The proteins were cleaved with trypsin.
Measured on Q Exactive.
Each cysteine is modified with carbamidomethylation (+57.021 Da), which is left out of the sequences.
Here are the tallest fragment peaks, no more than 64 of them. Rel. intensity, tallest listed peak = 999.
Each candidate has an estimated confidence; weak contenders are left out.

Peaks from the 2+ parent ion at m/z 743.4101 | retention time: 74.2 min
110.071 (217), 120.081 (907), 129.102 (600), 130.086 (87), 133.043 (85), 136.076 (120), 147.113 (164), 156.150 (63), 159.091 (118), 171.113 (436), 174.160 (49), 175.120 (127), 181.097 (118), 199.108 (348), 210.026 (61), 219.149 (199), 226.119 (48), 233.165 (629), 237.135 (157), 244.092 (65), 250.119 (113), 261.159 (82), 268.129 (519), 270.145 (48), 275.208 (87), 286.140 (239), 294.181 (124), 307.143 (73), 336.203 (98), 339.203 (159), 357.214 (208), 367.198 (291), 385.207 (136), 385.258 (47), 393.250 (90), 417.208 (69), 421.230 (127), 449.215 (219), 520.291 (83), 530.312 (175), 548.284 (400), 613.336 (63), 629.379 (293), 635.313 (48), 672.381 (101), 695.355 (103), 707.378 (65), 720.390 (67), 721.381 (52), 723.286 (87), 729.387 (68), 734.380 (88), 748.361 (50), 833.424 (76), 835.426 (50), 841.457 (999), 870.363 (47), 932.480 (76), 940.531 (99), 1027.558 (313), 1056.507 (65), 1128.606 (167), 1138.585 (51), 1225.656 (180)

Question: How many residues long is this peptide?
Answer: It contains 13 residues.

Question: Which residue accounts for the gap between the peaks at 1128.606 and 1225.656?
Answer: A residue mass of 97.053, that of proline (P), matches the observed gap of 97.050.

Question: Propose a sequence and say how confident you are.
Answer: FIPTSVPDVHVFK
P(correct): 99%

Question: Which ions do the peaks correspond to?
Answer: y1 = 147.11 | y2 = 294.18 | y3 = 393.25 | y4 = 530.31 | y5 = 629.38 | y7 = 841.46 | y7^2+ = 421.23 | y8 = 940.53 | y9 = 1027.56 | y10 = 1128.61 | y11 = 1225.66 | y11^2+ = 613.34 | b2 = 261.16 | y1-H2O = 129.10 | y1-NH3 = 130.09 | a2 = 233.17 | int. PT-CO = 171.11 | int. PT-H2O = 181.10 | int. PT = 199.11 | int. VH = 237.14 | int. PTS-H2O = 268.13 | int. PTS = 286.14 | int. VHV = 336.20 | int. PTSV = 385.21 | int. PDVH = 449.22 | int. PDVHV = 548.28 | int. PDVHVF = 695.36 | imm. H = 110.07 | imm. F = 120.08

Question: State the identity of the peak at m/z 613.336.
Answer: That's y11^2+ at m/z 613.336, in other words the last 11 residues (PTSVPDVHVFK), charge 2+.